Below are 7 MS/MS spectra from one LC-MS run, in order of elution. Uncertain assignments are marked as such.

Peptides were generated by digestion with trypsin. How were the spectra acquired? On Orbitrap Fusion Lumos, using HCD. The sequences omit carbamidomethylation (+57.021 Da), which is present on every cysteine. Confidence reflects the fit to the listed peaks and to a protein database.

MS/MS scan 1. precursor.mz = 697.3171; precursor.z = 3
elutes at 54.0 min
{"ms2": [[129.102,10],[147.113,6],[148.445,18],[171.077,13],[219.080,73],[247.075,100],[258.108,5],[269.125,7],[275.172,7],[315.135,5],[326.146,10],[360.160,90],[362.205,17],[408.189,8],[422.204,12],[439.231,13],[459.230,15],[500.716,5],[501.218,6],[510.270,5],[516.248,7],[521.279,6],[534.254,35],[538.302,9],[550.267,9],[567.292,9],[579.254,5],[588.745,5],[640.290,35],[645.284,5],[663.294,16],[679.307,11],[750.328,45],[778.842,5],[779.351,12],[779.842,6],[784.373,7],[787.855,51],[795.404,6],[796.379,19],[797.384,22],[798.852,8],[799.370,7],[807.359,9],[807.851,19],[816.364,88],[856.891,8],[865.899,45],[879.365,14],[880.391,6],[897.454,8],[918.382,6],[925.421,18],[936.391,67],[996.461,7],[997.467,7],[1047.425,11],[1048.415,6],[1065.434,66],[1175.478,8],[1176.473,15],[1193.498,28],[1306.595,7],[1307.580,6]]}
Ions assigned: 147.113 (y1 +K), 275.172 (y2 +Q), 362.205 (y3 +S), 534.254 (y5 +GD), 663.294 (y6 +E), 750.328 (y7 +S), 879.365 (y8 +E), 936.391 (y9 +G), 1065.434 (y10 +E), 1193.498 (y11 +Q), 1306.595 (y12 +L), 787.855 (y15^2+ +PGN), 816.364 (y16^2+ +G), 865.899 (y17^2+ +V), 247.075 (b2 +DM), 360.160 (b3 +I), 459.230 (b4 +V), 516.248 (b5 +G), 784.373 (b8 +PGN), 897.454 (b9 +L), 129.102 (y1-H2O), 645.284 (y6-H2O), 918.382 (y9-H2O), 1047.425 (y10-H2O), 1048.415 (y10-NH3), 1175.478 (y11-H2O), 1176.473 (y11-NH3), 588.745 (y11-NH3^2+), 778.842 (y15-H2O^2+), 779.351 (y15-NH3^2+), 807.359 (y16-H2O^2+), 807.851 (y16-NH3^2+), 856.891 (y17-H2O^2+), 219.080 (a2), 258.108 (int QE), 269.125 (int PGN), 326.146 (int GPGN), 510.270 (int PGNLQ)
ID: DMIVGPGNLQEGESEGDSQK
Confidence in the match: 99%
Formula: C84H136N24O36S | Calculated monoisotopic mass: 2088.9270 Da | Bonds covered: 15 of 19 | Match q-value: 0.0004 | Neutral mass: 2088.929 Da

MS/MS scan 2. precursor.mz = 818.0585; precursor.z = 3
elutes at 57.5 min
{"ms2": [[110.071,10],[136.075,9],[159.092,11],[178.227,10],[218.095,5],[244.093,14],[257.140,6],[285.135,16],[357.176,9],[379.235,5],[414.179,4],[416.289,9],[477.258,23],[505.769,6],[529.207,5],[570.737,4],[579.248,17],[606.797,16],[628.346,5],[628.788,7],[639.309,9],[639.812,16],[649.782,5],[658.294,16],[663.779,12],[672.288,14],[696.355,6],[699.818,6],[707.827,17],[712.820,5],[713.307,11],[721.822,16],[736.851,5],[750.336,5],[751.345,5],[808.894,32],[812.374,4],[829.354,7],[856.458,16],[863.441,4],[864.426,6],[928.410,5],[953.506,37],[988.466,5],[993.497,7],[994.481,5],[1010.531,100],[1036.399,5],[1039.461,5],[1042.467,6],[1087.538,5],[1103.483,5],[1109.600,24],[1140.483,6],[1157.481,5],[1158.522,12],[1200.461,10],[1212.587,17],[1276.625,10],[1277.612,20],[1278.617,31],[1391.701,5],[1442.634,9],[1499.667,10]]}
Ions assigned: 416.289 (y4), 856.458 (y8), 953.506 (y9 +P), 477.258 (y9^2+), 1010.531 (y10 +G), 505.769 (y10^2+), 1109.600 (y11 +V), 285.135 (b2 +HF), 414.179 (b3 +E), 529.207 (b4 +D), 829.354 (b7 +GKD), 928.410 (b8 +V), 1042.467 (b9 +N), 1157.481 (b10 +D), 579.248 (b10^2+), 672.288 (b11^2+ +W), 1442.634 (b12 +V), 721.822 (b12^2+), 1499.667 (b13 +G), 750.336 (b13^2+), 993.497 (y10-NH3), 570.737 (b10-NH3^2+), 663.779 (b11-NH3^2+), 712.820 (b12-H2O^2+), 713.307 (b12-NH3^2+), 257.140 (a2), 812.374 (parent-NH3^3+), 110.071 (immonium H), 159.092 (immonium W)
ID: HFEDGKDVNDWVGPPNNN[+0.9840]GVIK
Confidence in the match: 80%
Other contenders: HFEDGKDVNDWVGPPN[+0.9840]NNGVIK, probability 10%; HFEDGKDVNDWVGPPNN[+0.9840]NGVIK, probability 10%
These differ only in where the modification sits.
Neutral mass: 2451.154 Da

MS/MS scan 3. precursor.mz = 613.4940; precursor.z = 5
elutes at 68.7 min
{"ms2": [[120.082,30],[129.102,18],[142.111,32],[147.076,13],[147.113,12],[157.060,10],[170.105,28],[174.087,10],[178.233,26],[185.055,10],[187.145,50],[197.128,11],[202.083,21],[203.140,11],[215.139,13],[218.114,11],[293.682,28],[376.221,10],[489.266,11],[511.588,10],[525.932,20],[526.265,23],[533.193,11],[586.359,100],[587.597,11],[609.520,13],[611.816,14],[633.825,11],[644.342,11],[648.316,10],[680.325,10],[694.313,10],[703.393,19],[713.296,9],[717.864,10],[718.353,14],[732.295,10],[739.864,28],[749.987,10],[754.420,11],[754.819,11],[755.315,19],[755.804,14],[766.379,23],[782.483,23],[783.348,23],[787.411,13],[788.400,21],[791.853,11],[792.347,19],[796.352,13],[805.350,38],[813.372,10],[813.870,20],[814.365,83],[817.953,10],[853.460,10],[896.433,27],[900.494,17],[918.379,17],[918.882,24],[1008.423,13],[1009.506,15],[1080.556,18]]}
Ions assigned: 147.113 (y1 +K), 376.221 (y3 +QT), 586.359 (y5 +PI), 293.682 (y5^2+), 782.483 (y7 +PV), 739.864 (y13^2+), 788.400 (y14^2+ +P), 202.083 (b2 +SN), 694.313 (b12^2+), 918.379 (b16^2+), 129.102 (y1-H2O), 185.055 (b2-NH3), 1008.423 (b18-H2O^2+), 174.087 (a2), 120.082 (immonium F), 918.882 (b16^2+ M+1)
ID: SNCDQLEKPSVETPPDPTFTPVPIQTK plus a calcium ion in place of two protons (+37.947 Da), site not determined
Confidence in the match: 40%
Neutral mass: 3062.434 Da

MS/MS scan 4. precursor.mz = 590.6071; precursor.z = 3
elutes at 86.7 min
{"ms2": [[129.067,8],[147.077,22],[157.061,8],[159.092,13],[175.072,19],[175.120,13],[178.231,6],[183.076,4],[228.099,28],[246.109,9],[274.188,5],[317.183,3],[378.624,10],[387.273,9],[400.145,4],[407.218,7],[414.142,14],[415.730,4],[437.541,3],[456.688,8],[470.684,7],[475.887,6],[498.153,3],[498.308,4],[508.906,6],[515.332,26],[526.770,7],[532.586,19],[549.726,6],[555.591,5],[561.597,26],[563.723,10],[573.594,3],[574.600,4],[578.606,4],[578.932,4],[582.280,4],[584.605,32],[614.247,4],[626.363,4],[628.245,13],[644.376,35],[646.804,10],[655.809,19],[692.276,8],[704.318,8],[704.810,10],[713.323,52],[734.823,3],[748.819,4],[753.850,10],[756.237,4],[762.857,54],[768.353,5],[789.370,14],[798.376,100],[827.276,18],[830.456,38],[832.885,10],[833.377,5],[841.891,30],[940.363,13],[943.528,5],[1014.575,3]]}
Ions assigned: 175.120 (y1 +R), 274.188 (y2 +V), 387.273 (y3 +L), 515.332 (y4 +Q), 644.376 (y5 +E), 830.456 (y6 +W), 415.730 (y6^2+), 1014.575 (y8 +AL), 713.323 (y11^2+ +D[+37.9469]EE), 762.857 (y12^2+ +V), 508.906 (y12^3+), 798.376 (y13^2+ +A), 532.586 (y13^3+), 841.891 (y14^2+ +S), 561.597 (y14^3+), 175.072 (b2 +SS), 246.109 (b3 +A), 498.153 (b5 +VD[+37.9469]), 756.237 (b7 +EE), 827.276 (b8 +A), 940.363 (b9 +L), 498.308 (y4-NH3), 626.363 (y5-H2O), 407.218 (y6-NH3^2+), 704.318 (y11-H2O^2+), 704.810 (y11-NH3^2+), 753.850 (y12-H2O^2+), 789.370 (y13-H2O^2+), 832.885 (y14-H2O^2+), 833.377 (y14-NH3^2+), 157.061 (b2-H2O), 228.099 (b3-H2O), 147.077 (a2), 584.605 (parent-H2O^3+), 159.092 (immonium W)
ID: SSAVDEEALWEQLVR with a calcium ion in place of two protons (+37.947 Da); the site is not settled
Confidence in the match: 90%
Neutral mass: 1768.799 Da

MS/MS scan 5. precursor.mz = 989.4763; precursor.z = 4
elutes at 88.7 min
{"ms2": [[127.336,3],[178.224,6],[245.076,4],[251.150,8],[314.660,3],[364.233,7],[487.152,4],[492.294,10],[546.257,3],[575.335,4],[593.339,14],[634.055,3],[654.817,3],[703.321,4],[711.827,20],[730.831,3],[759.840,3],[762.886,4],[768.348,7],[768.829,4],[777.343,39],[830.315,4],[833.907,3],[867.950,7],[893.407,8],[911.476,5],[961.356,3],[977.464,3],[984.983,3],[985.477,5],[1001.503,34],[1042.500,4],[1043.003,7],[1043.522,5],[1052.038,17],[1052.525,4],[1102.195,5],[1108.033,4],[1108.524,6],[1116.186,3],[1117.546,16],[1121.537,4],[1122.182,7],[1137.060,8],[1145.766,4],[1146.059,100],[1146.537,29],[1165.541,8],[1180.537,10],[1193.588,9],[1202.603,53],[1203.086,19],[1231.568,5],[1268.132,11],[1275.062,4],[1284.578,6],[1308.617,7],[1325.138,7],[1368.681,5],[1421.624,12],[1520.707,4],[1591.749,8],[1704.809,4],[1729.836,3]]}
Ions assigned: none
ID: unidentified
Neutral mass: 3953.876 Da

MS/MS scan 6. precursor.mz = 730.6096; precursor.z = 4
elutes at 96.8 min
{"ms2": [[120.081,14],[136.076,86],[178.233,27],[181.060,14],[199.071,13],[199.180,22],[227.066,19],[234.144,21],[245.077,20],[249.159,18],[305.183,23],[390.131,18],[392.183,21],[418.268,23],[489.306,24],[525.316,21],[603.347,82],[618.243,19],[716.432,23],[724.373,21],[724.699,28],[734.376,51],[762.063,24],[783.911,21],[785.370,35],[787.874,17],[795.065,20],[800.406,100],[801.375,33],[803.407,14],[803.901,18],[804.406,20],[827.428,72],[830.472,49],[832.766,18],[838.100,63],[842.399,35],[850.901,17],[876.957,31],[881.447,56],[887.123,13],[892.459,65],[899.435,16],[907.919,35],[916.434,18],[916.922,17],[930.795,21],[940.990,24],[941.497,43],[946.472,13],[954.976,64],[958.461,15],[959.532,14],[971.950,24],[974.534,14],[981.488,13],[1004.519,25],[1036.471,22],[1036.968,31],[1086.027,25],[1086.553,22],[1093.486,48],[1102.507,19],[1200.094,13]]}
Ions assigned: 234.144 (y2 +SK), 305.183 (y3 +A), 418.268 (y4 +L), 489.306 (y5 +A), 603.347 (y6 +N), 716.432 (y7 +I), 830.472 (y8 +N), 803.407 (y15^2+), 881.447 (y17^2+ +GV), 954.976 (y18^2+ +F), 1004.519 (y19^2+ +V), 1086.027 (y20^2+ +Y), 1200.094 (y22^2+ +DI), 245.077 (b2 +ED), 946.472 (y18-NH3^2+), 227.066 (b2-H2O), 390.131 (b3-H2O), 618.243 (b5-H2O), 392.183 (int DYL), 120.081 (immonium F), 136.076 (immonium Y), 803.901 (y15^2+ M+1), 804.406 (y15^2+ M+2)
ID: EDYLDIYVFGVGPLVNQENINALASK plus a calcium ion in place of two protons (+37.947 Da), site not determined
Confidence in the match: 90%
Neutral mass: 2918.409 Da

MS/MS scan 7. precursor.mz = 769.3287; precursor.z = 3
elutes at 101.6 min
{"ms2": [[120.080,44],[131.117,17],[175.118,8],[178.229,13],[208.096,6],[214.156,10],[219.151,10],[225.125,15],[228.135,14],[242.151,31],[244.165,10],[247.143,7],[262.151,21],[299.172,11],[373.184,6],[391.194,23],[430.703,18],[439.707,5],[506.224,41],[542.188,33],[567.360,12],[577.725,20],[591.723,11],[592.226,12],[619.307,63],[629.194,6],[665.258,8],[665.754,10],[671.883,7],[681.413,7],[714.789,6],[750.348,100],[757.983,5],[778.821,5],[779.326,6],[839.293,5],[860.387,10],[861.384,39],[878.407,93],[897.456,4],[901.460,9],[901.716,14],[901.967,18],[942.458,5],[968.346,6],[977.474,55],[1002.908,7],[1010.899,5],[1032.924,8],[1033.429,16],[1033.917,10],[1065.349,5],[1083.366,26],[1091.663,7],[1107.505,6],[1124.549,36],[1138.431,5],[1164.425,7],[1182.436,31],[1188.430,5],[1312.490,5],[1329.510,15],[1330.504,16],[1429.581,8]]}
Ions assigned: 175.118 (y1 +R), 262.151 (y2 +S), 391.194 (y3 +E), 506.224 (y4 +D), 619.307 (y5 +L), 750.348 (y6 +M), 878.407 (y7 +Q), 439.707 (y7^2+), 977.474 (y8 +V), 1124.549 (y9 +F), 1032.924 (y17^2+), 242.151 (b2 +LQ), 299.172 (b3 +G), 839.293 (b7), 968.346 (b8 +E), 1083.366 (b9 +D), 1182.436 (b10 +V), 1329.510 (b11 +F), 373.184 (y3-H2O), 860.387 (y7-H2O), 861.384 (y7-NH3), 430.703 (y7-H2O^2+), 1107.505 (y9-NH3), 225.125 (b2-NH3), 1065.349 (b9-H2O), 1164.425 (b10-H2O), 1312.490 (b11-NH3), 214.156 (a2), 219.151 (int VF-CO), 228.135 (int NL), 247.143 (int VF), 120.080 (immonium F), 1033.429 (y17^2+ M+1), 1330.504 (b11 M+1)
ID: LQGMENLEDVFVQMLDESR, carrying an iron(III) ion in place of three protons (+52.911 Da) at an undetermined site
Confidence in the match: 90%
Neutral mass: 2304.964 Da